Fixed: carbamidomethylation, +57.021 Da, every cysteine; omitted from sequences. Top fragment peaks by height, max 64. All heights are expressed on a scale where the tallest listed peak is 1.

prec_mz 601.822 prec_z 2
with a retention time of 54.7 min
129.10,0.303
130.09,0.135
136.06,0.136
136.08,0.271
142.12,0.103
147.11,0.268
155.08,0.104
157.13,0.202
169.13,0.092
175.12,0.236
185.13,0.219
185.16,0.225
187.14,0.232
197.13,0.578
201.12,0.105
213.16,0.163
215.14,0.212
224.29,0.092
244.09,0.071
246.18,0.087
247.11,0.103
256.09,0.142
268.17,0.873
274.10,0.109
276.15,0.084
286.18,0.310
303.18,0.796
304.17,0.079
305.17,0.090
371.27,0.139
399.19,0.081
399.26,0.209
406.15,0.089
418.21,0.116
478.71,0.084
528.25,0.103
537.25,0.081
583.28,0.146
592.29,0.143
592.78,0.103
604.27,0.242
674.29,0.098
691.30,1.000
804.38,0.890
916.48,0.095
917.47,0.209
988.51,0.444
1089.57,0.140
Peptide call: LTALLSADDQR
Probability: 99%
Molecular formula: C50H87N15O19
Share of listed intensity explained: 68%
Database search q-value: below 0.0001
Protein: fumarylacetoacetase (fahA, Q1LF36)
Location: 89-99
Protein's organism: Cupriavidus metallidurans
Order taken from the database: L1-T2, A7-D8
Annotation:
157.13 internal AL-CO
175.12 y1
185.13 internal AL
187.14 a2
197.13 b2-H2O
201.12 internal LS
215.14 b2
244.09 internal DQ
256.09 internal SAD-H2O
268.17 b3-H2O
274.10 internal SAD
286.18 b3
303.18 y2
371.27 a4
399.26 b4
418.21 y3
604.27 y5
691.30 y6
804.38 y7
917.47 y8
988.51 y9

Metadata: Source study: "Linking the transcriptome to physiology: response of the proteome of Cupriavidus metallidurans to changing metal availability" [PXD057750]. Organism: Cupriavidus metallidurans CH34. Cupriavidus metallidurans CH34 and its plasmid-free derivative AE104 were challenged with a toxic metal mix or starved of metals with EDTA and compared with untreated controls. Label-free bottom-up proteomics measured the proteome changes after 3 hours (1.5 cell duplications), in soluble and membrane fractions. Sample details: medium: Tris-buffered mineral salt medium with sodium gluconate. Peptides were produced with trypsin as the protease. Tandem mass spectra were obtained on Orbitrap Exploris 480 by means of HCD fragmentation.